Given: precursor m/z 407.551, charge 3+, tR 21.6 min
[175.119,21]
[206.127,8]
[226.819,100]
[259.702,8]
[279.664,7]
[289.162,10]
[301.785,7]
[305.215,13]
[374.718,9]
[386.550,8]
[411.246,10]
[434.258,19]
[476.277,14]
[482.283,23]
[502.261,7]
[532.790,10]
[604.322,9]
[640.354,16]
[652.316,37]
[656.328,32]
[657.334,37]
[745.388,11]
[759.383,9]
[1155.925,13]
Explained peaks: y1 +R = 175.119, y3 +HV = 411.246, y3 2+ = 206.127, y4 +A = 482.283, y6 +SA = 640.354, b1 +[+304.2071]-E = 434.258, tag ion = 305.215
Candidates:
1. [+304.2071]-EM[+15.9949]SAAHVR (0.99)
Monoisotopic mass: 1219.6304 Da
Cleavages seen: 5 of 7
Observed mass: 1219.631 Da
Residues whose order the peaks leave open: S3-A4, H6-V7

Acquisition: The protein sample was treated with trypsin for digestion. Recorded on Orbitrap Fusion Lumos.